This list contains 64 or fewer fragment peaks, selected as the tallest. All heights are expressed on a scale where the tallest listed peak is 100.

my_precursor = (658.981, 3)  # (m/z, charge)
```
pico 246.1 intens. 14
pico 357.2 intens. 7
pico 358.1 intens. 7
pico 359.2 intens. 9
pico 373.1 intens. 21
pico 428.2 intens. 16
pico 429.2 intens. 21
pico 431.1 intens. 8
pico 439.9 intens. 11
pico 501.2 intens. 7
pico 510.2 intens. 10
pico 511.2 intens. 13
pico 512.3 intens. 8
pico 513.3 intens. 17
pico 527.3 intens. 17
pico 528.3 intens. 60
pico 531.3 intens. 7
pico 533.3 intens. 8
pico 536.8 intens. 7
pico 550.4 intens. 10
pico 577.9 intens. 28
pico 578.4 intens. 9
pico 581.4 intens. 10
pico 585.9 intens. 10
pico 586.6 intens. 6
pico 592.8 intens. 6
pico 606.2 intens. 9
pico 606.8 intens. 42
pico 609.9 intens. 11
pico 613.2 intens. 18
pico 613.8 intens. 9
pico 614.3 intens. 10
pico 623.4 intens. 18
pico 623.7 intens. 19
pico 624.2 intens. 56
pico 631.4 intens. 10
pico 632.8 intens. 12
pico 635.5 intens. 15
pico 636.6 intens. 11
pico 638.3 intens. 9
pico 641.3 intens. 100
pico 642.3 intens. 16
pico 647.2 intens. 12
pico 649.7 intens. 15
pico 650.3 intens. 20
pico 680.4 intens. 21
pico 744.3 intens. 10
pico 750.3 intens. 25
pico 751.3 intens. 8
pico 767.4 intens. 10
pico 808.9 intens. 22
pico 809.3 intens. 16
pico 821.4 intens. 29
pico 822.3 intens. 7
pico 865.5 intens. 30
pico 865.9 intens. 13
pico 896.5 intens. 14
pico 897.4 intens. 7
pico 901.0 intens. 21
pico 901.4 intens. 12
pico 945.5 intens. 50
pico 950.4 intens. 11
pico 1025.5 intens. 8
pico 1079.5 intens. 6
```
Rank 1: (tmtpro)-FEVSEEEADM(ox)ELAR
Estimated confidence: 90%
Molecular formula: C77[13C]7H132N18[15N]2O32S
Matched intensity: 31%
Backbone bonds with an ion: 12 of 13
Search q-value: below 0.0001
Species: Streptomyces formicae
Precursor neutral mass: 1973.921 Da
Stretches of unproven order: F1-E2
Ions assigned: 246.1 -> y2 +AR, 359.2 -> y3 +L, 635.5 -> y5 +M(ox)E, 750.3 -> y6 +D, 821.4 -> y7 +A, 950.4 -> y8 +E, 1079.5 -> y9 +E, 581.4 -> b2 +(tmtpro)-FE, 680.4 -> b3 +V, 767.4 -> b4 +S, 896.5 -> b5 +E, 1025.5 -> b6 +E, 577.9 -> b7(2+) +E, 613.2 -> b8(2+) +A, 744.3 -> b10(2+) +DM(ox), 808.9 -> b11(2+) +E, 865.5 -> b12(2+) +L, 901.0 -> b13(2+) +A, 531.3 -> y9-H2O(2+), 751.3 -> y6 M+1, 822.3 -> y7 M+1, 897.4 -> b5 M+1

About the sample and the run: Sampled organism(s): Streptomyces formicae. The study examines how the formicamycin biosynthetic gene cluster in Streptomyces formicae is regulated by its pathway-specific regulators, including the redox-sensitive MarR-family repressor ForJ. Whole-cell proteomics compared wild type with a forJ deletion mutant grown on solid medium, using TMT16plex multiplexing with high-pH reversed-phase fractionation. Recorded for this sample: material: whole-cell biomass; medium: SFM agar; time: 5 days growth. Cleavage enzyme: trypsin. Spectra were acquired by CID fragmentation; the instrument was Orbitrap Eclipse. The fragment scans are low resolution (about ±0.5 m/z).